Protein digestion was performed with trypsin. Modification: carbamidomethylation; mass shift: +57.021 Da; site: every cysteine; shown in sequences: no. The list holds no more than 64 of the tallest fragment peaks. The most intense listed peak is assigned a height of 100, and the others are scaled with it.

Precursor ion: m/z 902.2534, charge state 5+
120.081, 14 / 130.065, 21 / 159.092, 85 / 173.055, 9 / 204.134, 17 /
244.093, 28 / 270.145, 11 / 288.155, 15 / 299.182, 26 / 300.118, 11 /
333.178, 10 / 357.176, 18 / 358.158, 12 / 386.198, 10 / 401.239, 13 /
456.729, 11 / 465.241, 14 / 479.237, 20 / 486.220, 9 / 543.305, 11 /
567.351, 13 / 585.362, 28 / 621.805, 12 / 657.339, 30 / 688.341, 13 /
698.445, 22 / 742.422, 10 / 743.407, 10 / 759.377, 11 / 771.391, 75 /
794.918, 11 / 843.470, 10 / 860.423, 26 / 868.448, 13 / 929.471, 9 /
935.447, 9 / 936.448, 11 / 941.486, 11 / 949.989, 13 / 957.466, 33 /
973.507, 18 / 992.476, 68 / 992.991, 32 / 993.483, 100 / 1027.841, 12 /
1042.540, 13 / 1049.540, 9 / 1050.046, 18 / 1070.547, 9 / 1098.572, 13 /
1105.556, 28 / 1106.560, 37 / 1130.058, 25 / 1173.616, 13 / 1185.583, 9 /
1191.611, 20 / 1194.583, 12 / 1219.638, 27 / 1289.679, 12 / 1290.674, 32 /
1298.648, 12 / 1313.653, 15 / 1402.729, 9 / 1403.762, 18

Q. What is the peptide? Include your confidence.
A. RAAPFNNWLDGAIEDLQDVWLVHSVEETQSLLTAHEQFK (near certain)

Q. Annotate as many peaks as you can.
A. 120.08 [Imm-F], 159.09 [Imm-W], 173.06 [int(DG)], 244.09 [int(QD)], 299.18 [b3], 357.18 [int(DLQ)], 358.16 [int(IED)], 386.20 [b7²⁺], 479.24 [b8²⁺], 486.22 [int(EDLQ)], 543.31 [b5], 621.81 [b11²⁺], 657.34 [b6], 688.34 [y5], 759.38 [y6], 771.39 [b7], 860.42 [y7], 929.47 [a8], 957.47 [b8], 973.51 [y8], 992.48 [y17²⁺], 1027.84 [y26³⁺], 1070.55 [b9], 1098.57 [y19²⁺], 1173.62 [y10], 1185.58 [b10], 1191.61 [y20²⁺], 1298.65 [y22²⁺], 1313.65 [b12], 1402.73 [y12]
Further peaks fit a co-eluting peptide: SSLLLAILGEMQTLEGK (2+, m/z 902.00): 204.13 [y2], 288.16 [b3], 333.18 [y3], 401.24 [b4], 585.36 [b6], 698.45 [b7], 935.45 [y8], 1105.56 [y10], 1289.68 [y12]